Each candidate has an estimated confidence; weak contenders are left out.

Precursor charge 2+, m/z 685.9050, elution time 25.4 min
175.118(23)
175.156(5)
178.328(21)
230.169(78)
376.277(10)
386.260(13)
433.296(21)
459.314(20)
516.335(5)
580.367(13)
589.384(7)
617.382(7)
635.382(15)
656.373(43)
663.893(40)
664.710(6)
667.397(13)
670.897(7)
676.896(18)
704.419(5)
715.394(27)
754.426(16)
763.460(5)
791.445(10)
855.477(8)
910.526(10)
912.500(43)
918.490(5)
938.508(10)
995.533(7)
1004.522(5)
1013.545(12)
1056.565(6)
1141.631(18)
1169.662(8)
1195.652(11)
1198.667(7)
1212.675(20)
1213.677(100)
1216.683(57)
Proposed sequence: TK[+229.1629]GTSSFGK[+229.1629] (0.99)
Mods: a TMT 6/10/11-plex tag on K2 and a TMT 6/10/11-plex tag on K9
Calculated monoisotopic mass: 1369.7971 Da
Cleavages seen: 8 of 8
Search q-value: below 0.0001
Protein match: Large ribosomal subunit protein eL37 (RPL37, P61927)
Position in protein: 2-10
Observed mass: 1369.795 Da
Stretches of unproven order: none
Fragment assignments: whole tag at 230.169, y1 at 376.277, y2 at 433.296, b2 at 459.314, b3 at 516.335, y3 at 580.367, a4 at 589.384, b4 at 617.382, y8^2+ at 635.382, y4 at 667.397, parent-H2O^2+ at 676.896, b5 at 704.419, y5 at 754.426, b6 at 791.445, y6 at 855.477, y7 at 912.500, b7 at 938.508, b8 at 995.533

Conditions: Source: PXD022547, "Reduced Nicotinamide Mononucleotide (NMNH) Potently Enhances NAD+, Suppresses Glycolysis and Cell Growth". Sample: Homo sapiens. Conditions of this sample: material: cultured cells. The digesting enzyme was trypsin. Note that the data were acquired on Orbitrap Fusion Lumos with HCD fragmentation.